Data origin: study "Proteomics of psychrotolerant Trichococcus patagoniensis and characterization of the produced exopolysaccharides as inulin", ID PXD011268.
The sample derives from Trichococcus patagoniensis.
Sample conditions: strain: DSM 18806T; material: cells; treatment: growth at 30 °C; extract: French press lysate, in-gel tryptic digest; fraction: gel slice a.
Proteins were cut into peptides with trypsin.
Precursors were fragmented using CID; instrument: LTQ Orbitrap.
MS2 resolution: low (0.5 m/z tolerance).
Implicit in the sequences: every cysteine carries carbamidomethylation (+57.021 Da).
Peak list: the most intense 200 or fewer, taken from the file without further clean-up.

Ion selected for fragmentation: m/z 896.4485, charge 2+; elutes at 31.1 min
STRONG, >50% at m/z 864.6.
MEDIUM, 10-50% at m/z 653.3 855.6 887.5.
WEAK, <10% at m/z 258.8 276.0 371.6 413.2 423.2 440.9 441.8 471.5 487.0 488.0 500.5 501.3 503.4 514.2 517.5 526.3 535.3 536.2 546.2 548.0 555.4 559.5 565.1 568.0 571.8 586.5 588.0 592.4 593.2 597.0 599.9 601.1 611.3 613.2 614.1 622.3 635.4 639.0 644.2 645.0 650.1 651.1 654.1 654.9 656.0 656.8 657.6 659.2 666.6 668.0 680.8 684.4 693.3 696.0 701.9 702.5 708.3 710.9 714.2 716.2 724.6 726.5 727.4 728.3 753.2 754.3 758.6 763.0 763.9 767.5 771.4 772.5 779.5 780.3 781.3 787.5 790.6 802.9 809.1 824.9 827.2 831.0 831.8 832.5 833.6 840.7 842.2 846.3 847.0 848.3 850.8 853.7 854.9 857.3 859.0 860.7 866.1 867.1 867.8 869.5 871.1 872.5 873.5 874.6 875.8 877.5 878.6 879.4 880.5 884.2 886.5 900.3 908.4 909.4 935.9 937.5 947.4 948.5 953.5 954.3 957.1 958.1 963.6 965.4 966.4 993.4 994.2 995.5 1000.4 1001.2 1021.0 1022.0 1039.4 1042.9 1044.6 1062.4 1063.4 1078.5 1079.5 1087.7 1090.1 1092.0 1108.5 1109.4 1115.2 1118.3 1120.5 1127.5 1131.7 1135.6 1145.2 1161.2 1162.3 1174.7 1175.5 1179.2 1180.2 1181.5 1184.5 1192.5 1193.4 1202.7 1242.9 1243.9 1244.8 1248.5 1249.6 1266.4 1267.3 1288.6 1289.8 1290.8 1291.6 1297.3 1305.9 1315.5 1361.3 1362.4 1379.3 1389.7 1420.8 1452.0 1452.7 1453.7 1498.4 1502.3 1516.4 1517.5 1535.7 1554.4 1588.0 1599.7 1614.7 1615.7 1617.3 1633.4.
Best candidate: [-17.0265]-QM[+15.9949]LDLGGLGHSASLHTR
Confidence in the match: 99%
Cleavages seen: 12 of 16; Source protein: Aldehyde-alcohol dehydrogenase (C8U37_1337, A0A2T5I843); Stretches of unproven order: Q1-L3, S13-L14, T16-R17
Explained peaks: 487.0 [b4]; 488.0 [b4 13C]; 597.0 [y12^2]; 599.9 [b5]; 601.1 [b5 13C]; 613.2 [y5]; 614.1 [y5 13C]; 644.2 [y13-H2O^2]; 653.3 [y13^2]; 684.4 [y6]; 710.9 [y14^2]; 714.2 [b7]; 771.4 [y7]; 772.5 [y7 13C]; 866.1 [b9-H2O]; 867.1 [b9-H2O 13C]; 887.5 [prec-H2O^2]; 908.4 [y8]; 909.4 [y8 13C]; 965.4 [y9]; 966.4 [y9 13C]; 1135.6 [y11]; 1179.2 [b12]; 1180.2 [b12 13C]; 1192.5 [y12]; 1193.4 [y12 13C]; 1379.3 [b14]; 1516.4 [b15]; 1517.5 [b15 13C]